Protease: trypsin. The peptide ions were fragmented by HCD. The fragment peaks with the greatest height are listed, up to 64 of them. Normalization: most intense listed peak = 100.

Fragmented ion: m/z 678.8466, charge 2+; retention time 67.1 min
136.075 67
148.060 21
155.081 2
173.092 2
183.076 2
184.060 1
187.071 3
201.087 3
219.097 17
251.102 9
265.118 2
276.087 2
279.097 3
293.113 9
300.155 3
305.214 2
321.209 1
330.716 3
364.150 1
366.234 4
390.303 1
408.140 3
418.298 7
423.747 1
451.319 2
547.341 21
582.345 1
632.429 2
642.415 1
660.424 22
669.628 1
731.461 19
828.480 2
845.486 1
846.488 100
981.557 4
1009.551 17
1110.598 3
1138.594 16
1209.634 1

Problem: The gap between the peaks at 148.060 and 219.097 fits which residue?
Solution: The residue mass of alanine (A) is 71.037, which matches the gap of 71.037.

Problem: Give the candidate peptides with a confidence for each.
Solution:
1. [TMTpro]-LELADYEAE [almost certain, 99%]

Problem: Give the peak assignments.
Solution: 846.488 [b5], 136.075 [imm. Y], 660.424 [b3], 547.341 [b2], 148.060 [y1], 731.461 [b4], 219.097 [y2], 1009.551 [b6], 1138.594 [b7], 293.113 [internal YE], 251.102 [internal DY-28], 418.298 [b1], 981.557 [a6], 201.087 [y2-18], 279.097 [internal DY], 408.140 [internal DYE], 300.155 [internal LAD], 187.071 [internal AD], 1110.598 [a7], 265.118 [internal YE-28], 632.429 [a3], 305.214 [intact tag], 828.480 [b5-18], 390.303 [a1], 642.415 [b3-18], 364.150 [internal YEA], 1209.634 [b8]

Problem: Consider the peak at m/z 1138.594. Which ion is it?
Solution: At m/z 1138.594 the ion is b7, which denotes the first 7 residues (LELADYE), charge 1+.

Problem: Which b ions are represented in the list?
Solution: b1, b2, b3, b4, b5, b6, b7 and b8.

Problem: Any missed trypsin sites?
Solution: None were missed.

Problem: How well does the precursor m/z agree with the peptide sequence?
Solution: Theory gives m/z 678.8463; the error is then +0.4 ppm.